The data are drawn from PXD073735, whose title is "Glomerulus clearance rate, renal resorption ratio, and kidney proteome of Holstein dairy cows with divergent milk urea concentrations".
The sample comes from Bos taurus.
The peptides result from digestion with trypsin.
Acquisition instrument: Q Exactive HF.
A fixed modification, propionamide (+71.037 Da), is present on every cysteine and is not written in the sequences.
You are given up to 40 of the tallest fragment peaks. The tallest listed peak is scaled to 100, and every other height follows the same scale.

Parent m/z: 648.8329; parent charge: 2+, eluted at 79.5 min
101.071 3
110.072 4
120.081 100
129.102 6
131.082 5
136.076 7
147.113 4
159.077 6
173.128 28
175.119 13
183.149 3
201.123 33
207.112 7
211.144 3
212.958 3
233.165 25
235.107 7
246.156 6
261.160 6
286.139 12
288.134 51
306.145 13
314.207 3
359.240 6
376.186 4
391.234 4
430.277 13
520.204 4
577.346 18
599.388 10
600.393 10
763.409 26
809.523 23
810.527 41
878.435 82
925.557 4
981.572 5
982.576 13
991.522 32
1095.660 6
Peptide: ASFIDDAFALAR (confident)
Mods: none | Elemental formula: C59H89N15O18 | Precursor mass error: +0.2 ppm | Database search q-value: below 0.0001 | From protein: Glutamyl aminopeptidase (ENPEP, Q32LQ0) | Protein positions: 657-668 | Precursor neutral mass: 1295.651 Da
Peak assignments:
120.08  immonium F
131.08  a2
159.08  b2
175.12  y1
207.11  internal SF-CO
233.17  internal FI-CO
235.11  internal SF
246.16  y2
261.16  internal FI
288.13  b3-H2O
306.15  b3
359.24  y3
376.19  internal FID
430.28  y4
577.35  y5
763.41  y7
878.44  y8
991.52  y9
Apparently also in the isolation window: SLLGDPLPLLTR (2+), giving b2 201.12, b3 314.21, y5 599.39, y7 809.52, y9 981.57